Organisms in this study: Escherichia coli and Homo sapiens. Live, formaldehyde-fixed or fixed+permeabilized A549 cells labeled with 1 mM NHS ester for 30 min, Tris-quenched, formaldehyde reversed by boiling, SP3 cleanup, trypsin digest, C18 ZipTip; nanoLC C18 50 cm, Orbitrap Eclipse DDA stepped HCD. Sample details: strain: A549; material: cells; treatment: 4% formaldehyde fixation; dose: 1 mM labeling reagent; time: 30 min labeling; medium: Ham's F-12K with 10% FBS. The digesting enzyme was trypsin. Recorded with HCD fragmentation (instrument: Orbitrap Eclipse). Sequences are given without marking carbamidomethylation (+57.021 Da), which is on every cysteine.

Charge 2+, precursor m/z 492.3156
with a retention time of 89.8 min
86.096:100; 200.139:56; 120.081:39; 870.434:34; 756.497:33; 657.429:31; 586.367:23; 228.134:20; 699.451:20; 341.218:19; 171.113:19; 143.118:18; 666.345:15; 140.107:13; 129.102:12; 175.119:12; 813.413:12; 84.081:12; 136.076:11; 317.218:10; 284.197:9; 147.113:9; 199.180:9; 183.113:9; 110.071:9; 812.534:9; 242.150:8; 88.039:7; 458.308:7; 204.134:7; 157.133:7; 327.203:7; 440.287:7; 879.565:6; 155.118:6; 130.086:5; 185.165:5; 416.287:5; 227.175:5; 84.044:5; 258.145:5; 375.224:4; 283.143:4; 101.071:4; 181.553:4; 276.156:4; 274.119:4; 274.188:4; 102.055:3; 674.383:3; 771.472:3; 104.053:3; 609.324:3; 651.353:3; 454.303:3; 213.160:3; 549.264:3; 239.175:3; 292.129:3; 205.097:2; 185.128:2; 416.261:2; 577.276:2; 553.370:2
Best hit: NLVGK[Propionyl]VIGK, probability 90%
Modified residues: propionylation on K5
Chemical formula: C45H82N12O12
Calculated monoisotopic mass: 982.6175 Da
Precursor error: -0.9 ppm
Backbone bonds with an ion: 6 of 8
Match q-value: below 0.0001
Peak identities: 147.113 is y1, 204.134 is y2, 317.218 is y3, 416.287 is y4, 657.429 is y6, 756.497 is y7, 228.134 is b2, 327.203 is b3, 129.102 is y1-H2O, 130.086 is y1-NH3, 200.139 is a2, 341.218 is int(VGK[Propionyl]), 440.287 is int(VGK[Propionyl]V), 454.303 is int(LVGK[Propionyl]), 84.081 is imm K-NH3, 86.096 is imm L/I